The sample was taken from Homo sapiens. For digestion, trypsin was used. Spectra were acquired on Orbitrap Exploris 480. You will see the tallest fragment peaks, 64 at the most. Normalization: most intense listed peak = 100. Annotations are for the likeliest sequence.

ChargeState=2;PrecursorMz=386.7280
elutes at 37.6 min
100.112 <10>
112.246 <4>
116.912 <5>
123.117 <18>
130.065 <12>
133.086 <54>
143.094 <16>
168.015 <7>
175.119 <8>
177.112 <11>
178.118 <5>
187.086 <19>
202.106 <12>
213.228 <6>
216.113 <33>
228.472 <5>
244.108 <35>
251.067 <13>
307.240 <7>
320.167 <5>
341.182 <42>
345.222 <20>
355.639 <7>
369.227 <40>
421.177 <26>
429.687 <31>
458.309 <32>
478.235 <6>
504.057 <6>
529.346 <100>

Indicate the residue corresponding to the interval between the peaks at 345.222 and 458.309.
The step is 113.087; leucine or isoleucine (L/I) has residue mass 113.084 and matches it.

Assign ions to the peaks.
m/z 175.119: y1
m/z 345.222: y3
m/z 458.309: y4
m/z 529.346: y5
m/z 244.108: b2
m/z 216.113: a2

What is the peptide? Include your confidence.
GWALGIR
Est. probability: 95%
Competing matches: none

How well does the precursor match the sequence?
Since the calculated m/z is 386.7269, the error works out to +3.0 ppm.

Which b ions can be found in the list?
b2.

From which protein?
Pappalysin-2 (PAPPA2, Q9BXP8), residues 320 to 326.